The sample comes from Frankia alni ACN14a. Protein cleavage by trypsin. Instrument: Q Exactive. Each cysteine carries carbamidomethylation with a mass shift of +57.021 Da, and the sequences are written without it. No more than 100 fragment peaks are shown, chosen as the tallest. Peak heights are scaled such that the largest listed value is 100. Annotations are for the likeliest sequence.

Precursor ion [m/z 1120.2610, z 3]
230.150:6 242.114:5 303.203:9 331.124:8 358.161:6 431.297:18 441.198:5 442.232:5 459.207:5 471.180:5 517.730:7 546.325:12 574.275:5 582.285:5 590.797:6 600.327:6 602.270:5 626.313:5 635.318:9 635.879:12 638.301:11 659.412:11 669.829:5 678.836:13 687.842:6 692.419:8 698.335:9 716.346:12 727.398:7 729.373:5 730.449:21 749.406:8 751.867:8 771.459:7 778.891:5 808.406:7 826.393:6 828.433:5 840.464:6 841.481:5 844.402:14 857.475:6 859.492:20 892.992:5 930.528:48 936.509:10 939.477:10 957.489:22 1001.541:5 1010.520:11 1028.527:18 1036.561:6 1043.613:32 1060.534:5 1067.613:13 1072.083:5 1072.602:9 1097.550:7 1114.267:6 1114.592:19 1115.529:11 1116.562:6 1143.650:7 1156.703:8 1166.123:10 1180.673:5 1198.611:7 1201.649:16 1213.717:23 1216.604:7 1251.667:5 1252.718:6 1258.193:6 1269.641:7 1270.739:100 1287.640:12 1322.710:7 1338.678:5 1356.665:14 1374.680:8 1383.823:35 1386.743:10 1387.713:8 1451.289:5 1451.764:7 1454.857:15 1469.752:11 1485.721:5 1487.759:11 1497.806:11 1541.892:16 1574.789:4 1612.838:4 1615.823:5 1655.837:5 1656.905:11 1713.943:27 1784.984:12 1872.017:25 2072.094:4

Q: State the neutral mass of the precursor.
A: That works out to 3357.761 Da: (m/z − 1.00728) × 3.

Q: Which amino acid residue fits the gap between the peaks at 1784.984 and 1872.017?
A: Delta = 87.033; match: serine (S) (residue mass 87.032).

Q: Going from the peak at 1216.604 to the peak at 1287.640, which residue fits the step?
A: The residue mass of alanine (A) is 71.037, which matches the gap of 71.036.

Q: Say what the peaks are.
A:
230.150  internal TK
303.203  y3
331.124  internal SAGD
358.161  b3
431.297  y4
441.198  b4-H2O
442.232  internal EQIA
459.207  b4
546.325  y5
635.318  b12-H2O++
635.879  y13++
659.412  y6
678.836  b13-H2O++
687.842  b13++
692.419  y14++
698.335  b6-H2O
716.346  b6
730.449  y7
771.459  y16++
778.891  b15-H2O++
826.393  b7-H2O
841.481  y8-H2O
844.402  b7
857.475  y18++
859.492  y8
892.992  y19++
930.528  y9
936.509  y20++
939.477  b8-H2O
957.489  b8
1010.520  b9-H2O
1028.527  b9
1036.561  y22++
1043.613  y10
1072.083  y23++
1097.550  b10-H2O
1114.267  precursor-H2O+++
1114.592  precursor-NH3+++
1156.703  y11
1166.123  y25++
1198.611  b11-H2O
1201.649  y26++
1213.717  y12
1216.604  b11
1252.718  y13-H2O
1258.193  y27++
1269.641  b12-H2O
1270.739  y13
1287.640  b12
1356.665  b13-H2O
1374.680  b13
1383.823  y14
1386.743  y29++
1454.857  y15
1469.752  b14-H2O
1487.759  b14
1541.892  y16
1574.789  b15
1656.905  y17
1713.943  y18
1784.984  y19
1872.017  y20

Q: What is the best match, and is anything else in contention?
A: EVETKEQIASTASISAGDSAIGGLIAEALDKVGK (0.99)